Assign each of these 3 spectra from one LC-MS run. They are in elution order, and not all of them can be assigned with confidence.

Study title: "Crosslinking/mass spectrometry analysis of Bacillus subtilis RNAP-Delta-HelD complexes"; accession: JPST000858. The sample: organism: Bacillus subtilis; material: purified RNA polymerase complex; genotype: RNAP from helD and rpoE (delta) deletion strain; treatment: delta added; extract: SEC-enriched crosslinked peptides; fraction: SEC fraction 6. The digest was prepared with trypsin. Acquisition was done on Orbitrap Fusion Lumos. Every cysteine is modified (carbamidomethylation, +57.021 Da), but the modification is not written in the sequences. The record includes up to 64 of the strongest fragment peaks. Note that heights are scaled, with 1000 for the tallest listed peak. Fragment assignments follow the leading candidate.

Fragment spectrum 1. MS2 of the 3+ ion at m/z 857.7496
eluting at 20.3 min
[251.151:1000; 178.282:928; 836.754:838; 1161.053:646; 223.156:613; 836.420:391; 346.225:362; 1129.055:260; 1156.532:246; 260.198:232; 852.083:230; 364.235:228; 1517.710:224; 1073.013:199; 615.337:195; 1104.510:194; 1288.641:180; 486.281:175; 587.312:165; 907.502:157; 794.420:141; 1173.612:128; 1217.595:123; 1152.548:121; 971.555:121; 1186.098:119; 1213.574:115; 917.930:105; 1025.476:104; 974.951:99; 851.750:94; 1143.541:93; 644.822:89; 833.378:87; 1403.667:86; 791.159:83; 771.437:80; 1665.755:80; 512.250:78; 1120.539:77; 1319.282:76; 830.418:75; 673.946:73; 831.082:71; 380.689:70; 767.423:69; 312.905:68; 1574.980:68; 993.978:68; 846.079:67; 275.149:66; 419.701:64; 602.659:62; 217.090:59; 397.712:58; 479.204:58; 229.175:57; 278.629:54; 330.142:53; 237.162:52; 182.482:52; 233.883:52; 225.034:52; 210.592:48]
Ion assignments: y2 +IK 260.198, y5 +PEE 615.337, y6 +R 771.437, y8 +SI 971.555, y8²⁺ 486.281, y10 +SD 1173.612, y10²⁺ 587.312, y11 +D 1288.641, y11²⁺ 644.822, y12 +D 1403.667, y13 +N 1517.710, y16²⁺ +GLM[Oxidation] 917.930, y17²⁺ +N 974.951, y18²⁺ +T 1025.476, y20²⁺ +GT 1104.510, y21²⁺ +L 1161.053, y22²⁺ +L 1217.595, b2 +HL 251.151, b3 +L 364.235, b8 794.420, b8²⁺ 397.712, b9 +L 907.502, b21²⁺ 1156.532, y21-CH4SO²⁺ 1129.055, y21-NH3²⁺ 1152.548, b3-H2O 346.225, a2 223.156, precursor-CH4SO³⁺ 836.420, precursor-H2O³⁺ 851.750, precursor-NH3³⁺ 852.083, int RPEE 512.250, precursor-CH4SO³⁺ isotope 836.754
Suggested sequence: HLLGTTNGLM[Oxidation]NDDSDSIRPEEIK [0.95]; or HLLGTTNGLM[Oxidation]NDDSDSLRPEEIK [0.05]
These differ only by I and L, which have the same mass.
Modified residues: oxidation on M10
Backbone bonds with an ion: 16 of 22

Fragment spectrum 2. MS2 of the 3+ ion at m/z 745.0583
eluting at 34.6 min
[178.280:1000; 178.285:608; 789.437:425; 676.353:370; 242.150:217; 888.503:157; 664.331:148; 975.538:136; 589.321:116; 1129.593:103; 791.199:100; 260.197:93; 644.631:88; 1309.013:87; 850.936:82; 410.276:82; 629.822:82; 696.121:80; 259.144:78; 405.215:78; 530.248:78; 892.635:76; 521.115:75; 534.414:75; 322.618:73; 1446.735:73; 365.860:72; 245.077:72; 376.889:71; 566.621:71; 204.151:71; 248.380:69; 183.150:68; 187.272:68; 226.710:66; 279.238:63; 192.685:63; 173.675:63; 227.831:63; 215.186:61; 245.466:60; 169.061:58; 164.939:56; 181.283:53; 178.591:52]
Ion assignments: y2 +LK 260.197, y5 +AEE 589.321, y6 +S 676.353, y7 +L 789.437, y8 +V 888.503, y9 +S 975.538, y16²⁺ 850.936, b2 +IQ 242.150, b3 +Y 405.215, b10 1129.593, b11²⁺ +E 629.822, b12-H2O²⁺ 664.331, int KPLA 410.276
Suggested sequence: IQYKPLAEADESVLSAEELK [0.99]
Modified residues: none
Backbone bonds with an ion: 10 of 19

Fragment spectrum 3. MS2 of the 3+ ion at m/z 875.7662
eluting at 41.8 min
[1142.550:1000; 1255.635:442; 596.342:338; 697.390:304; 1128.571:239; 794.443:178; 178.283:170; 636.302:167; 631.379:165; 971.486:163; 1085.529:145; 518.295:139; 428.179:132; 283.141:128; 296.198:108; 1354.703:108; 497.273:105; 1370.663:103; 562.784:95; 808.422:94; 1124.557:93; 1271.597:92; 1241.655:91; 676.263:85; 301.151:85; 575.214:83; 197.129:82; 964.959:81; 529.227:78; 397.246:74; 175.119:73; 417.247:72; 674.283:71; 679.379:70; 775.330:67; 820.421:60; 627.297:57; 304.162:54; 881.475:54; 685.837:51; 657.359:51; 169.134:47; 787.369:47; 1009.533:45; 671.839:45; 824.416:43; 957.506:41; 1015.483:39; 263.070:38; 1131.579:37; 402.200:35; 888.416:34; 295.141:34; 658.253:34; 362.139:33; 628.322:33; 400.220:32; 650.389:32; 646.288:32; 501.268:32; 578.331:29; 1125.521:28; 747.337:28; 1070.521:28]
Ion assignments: no assignments
Suggested sequence: unassigned